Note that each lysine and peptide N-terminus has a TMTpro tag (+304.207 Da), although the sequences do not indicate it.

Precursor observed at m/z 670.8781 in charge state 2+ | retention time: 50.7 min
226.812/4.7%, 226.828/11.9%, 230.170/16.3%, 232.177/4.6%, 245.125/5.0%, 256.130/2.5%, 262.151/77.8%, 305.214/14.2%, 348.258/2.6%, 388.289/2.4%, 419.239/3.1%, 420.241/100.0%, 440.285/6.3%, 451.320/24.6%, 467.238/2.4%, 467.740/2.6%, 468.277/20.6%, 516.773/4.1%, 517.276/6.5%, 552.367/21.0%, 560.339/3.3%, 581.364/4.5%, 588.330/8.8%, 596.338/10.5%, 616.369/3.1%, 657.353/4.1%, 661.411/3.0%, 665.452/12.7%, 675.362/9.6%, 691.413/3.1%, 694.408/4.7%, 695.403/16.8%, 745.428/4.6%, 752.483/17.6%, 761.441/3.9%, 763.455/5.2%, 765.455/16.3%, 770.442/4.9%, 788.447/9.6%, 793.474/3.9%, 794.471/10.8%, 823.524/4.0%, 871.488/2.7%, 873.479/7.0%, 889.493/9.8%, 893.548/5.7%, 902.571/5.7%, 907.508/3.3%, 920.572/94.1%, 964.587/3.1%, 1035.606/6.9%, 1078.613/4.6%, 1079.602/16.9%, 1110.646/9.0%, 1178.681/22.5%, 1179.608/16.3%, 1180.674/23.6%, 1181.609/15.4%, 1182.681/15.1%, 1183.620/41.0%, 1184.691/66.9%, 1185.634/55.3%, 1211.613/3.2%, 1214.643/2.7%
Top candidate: YQVVVADSR
Certainty: 99%
Share of listed intensity explained: 21%; Bonds covered: 7 of 8; Neutral mass: 1339.742 Da; Residues whose order the peaks leave open: S8-R9
Peak annotations: y2-NH3 at 245.125 | y2 at 262.151 | cleaved tag at 305.214 | a1 at 440.285 | b1 at 468.277 | b2 at 596.338 | b3 at 695.403 | y7 at 745.428 | b4 at 794.471 | y8 at 873.479 | b5 at 893.548 | b6 at 964.587 | b7 at 1079.602

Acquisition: Protein cleavage by trypsin. Note that the instrument was Orbitrap Fusion Lumos.